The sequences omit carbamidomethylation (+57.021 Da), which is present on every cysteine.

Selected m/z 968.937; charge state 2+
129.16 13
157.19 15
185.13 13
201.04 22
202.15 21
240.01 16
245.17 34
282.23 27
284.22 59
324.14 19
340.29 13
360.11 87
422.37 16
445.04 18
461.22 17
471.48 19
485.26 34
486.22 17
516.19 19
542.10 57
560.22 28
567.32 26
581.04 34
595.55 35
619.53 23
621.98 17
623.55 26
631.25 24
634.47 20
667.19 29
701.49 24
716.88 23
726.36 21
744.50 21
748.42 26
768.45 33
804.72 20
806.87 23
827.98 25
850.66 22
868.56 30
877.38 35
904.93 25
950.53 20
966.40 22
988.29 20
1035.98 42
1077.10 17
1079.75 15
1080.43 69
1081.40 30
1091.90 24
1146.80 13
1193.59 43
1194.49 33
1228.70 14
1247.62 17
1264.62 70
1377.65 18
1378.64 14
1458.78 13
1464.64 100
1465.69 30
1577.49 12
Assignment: DEDISLALNMSEDEVEK
Match probability: 99%
Chemical formula: C79H129N19O35S
Monoisotopic mass: 1935.8619 Da
Backbone bonds with an ion: 9 of 16
Precursor neutral mass: 1935.859 Da
Residues whose order the peaks leave open: D1-E2, M10-S11, E12-K17
Identified fragments:
129.16 → y1-18
245.17 → b2
360.11 → b3
560.22 → b5
726.36 → b7-18
744.50 → b7
748.42 → y6
966.40 → y8
1080.43 → y9
1081.40 → y9 iso1
1193.59 → y10
1194.49 → y10 iso1
1247.62 → y11-17
1264.62 → y11
1377.65 → y12
1378.64 → y12 iso1
1464.64 → y13
1465.69 → y13 iso1

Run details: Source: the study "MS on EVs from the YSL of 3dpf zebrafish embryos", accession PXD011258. The sample was prepared from Danio rerio. Protease: trypsin. MS instrument: LTQ Orbitrap | fragmentation: HCD. Low-resolution MS/MS; allow 0.5 m/z on fragment masses.